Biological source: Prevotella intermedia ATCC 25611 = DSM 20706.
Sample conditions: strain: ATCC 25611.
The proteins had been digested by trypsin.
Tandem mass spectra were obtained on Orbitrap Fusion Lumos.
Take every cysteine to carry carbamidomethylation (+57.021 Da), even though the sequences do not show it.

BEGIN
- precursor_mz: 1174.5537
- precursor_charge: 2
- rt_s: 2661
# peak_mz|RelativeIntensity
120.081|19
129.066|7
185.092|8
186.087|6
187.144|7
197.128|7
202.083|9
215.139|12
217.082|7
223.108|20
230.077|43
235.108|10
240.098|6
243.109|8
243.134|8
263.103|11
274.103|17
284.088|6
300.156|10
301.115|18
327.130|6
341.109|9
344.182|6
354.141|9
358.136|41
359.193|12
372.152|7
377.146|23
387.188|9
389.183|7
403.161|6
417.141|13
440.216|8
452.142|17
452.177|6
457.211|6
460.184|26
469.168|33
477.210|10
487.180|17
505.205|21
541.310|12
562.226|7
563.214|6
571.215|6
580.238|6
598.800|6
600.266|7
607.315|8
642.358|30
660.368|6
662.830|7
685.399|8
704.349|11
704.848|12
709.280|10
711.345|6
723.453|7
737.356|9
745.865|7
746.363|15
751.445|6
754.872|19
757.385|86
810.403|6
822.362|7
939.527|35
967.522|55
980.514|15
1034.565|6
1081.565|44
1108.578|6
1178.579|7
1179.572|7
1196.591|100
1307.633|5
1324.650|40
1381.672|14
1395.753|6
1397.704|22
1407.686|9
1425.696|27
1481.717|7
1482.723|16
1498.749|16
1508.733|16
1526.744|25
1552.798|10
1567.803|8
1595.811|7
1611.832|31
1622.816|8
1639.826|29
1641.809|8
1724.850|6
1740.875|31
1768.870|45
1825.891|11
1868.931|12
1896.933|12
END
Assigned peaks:
223.108 → y2
452.177 → y4
580.238 → y6
709.280 → y7
822.362 → y8
217.082 → b2
274.103 → b3
387.188 → b4
642.358 → b6
757.385 → b7
967.522 → b9
1081.565 → b10
1196.591 → b11
598.800 → b11++
1324.650 → b12
662.830 → b12++
1425.696 → b13
1526.744 → b14
1639.826 → b15
1768.870 → b16
1825.891 → b17
1896.933 → b18
505.205 → y5-H2O
562.226 → y6-H2O
563.214 → y6-NH3
1178.579 → b11-H2O
1179.572 → b11-NH3
1307.633 → b12-NH3
1407.686 → b13-H2O
704.349 → b13-H2O++
1508.733 → b14-H2O
754.872 → b14-H2O++
1622.816 → b15-NH3
359.193 → a4
939.527 → a9
1397.704 → a13
1498.749 → a14
1611.832 → a15
1740.875 → a16
1868.931 → a18
129.066 → internal GA
186.087 → internal AN
187.144 → internal TL-CO
197.128 → internal TL-H2O
202.083 → internal ND-CO
215.139 → internal TL
230.077 → internal ND
235.108 → internal DF-CO
243.109 → internal GAN
243.134 → internal LE
263.103 → internal DF
300.156 → internal LEG
301.115 → internal AND
344.182 → internal TLE
358.136 → internal NDQ
372.152 → internal EGAN
377.146 → internal NDF
440.216 → internal DPIN
120.081 → imm F
704.848 → b13-H2O++ isotope
Best candidate: TDGLVRDPINDQTTLEGANDFG, probability 0.99
Mods: none
Formula: C98H154N28O39
Calculated mass: 2347.0928 Da
Backbone bonds with an ion: 16 of 21
Neutral mass: 2347.093 Da